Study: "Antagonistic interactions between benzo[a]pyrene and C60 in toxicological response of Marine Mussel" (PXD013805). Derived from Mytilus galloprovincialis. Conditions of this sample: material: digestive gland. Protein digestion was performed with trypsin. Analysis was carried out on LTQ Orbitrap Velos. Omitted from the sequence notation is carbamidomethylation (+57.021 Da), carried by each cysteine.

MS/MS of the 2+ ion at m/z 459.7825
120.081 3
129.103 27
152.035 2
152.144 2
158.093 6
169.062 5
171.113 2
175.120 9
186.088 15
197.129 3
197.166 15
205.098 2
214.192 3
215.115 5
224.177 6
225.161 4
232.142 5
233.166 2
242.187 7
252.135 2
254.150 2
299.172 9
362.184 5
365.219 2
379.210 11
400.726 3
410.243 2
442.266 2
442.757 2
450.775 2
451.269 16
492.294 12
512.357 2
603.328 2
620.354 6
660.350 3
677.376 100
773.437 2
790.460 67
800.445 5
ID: KLGQIFGR
Confidence: 99%
Close rivals: none
Mods: none
Precursor error: +6.3 ppm
Share of listed intensity explained: 80%
Bond coverage: 7 of 7
From protein: Uncharacterized protein (MGAL_10B077658, A0A8B6E5V0)
Protein positions: 287-294
Species: Mytilus galloprovincialis
Measured neutral mass: 917.550 Da
Marked peaks: imm(F) 120.08, y1-NH3 158.09, int(LG) 171.11, y1 175.12, int(GQ) 186.09, int(FG) 205.10, a2 214.19, y2-NH3 215.12, b2-H2O 224.18, b2-NH3 225.16, y2 232.14, b2 242.19, int(LGQ) 299.17, y3-NH3 362.18, y3 379.21, b4-NH3 410.24, parent-H2O++ 450.78, parent-NH3++ 451.27, y4 492.29, y5-NH3 603.33, y5 620.35, y6-NH3 660.35, y6 677.38, y7-NH3 773.44, y7 790.46